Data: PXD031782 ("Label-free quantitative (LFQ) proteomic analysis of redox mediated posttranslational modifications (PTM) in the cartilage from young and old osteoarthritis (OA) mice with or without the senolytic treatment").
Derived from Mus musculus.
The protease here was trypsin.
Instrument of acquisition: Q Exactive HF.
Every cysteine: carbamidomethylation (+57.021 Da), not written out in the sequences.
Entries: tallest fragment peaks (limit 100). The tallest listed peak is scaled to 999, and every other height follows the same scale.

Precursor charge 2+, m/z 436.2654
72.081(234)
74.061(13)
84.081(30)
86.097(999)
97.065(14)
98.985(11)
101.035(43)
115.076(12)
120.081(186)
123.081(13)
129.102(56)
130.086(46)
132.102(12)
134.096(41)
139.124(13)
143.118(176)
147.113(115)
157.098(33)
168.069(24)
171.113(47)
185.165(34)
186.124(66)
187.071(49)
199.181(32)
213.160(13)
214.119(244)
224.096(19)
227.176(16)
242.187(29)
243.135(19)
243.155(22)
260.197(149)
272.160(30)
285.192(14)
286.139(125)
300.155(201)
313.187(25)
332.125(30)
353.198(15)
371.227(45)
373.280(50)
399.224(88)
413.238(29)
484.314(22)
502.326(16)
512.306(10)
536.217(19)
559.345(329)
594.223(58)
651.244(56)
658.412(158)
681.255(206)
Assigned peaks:
147.113	y1
260.197	y2
373.280	y3
502.326	y4
559.345	y5
658.412	y6
101.035	b1
214.119	b2
313.187	b3
129.102	y1-H2O
130.086	y1-NH3
242.187	y2-H2O
484.314	y4-H2O
243.155	y4-NH3 2+
186.124	a2
285.192	a3
157.098	internal VG
185.165	internal LV-CO
187.071	internal GE
199.181	internal II-CO
213.160	internal LV
227.176	internal II
243.135	internal EI
286.139	internal VGE
300.155	internal GEI
399.224	internal LVGE
413.238	internal GEII
72.081	imm V
84.081	imm K-NH3
86.097	imm L/I
Rank 1: (carb)-GLVGEIIK, strong, 85%
Elemental formula: C39H70N10O12
Theoretical neutral mass: 870.5175 Da
Precursor error: -1.4 ppm
Intensity explained: 76%
Bonds covered: 7 of 7
Measured neutral mass: 870.516 Da
Residues whose order the peaks leave open: none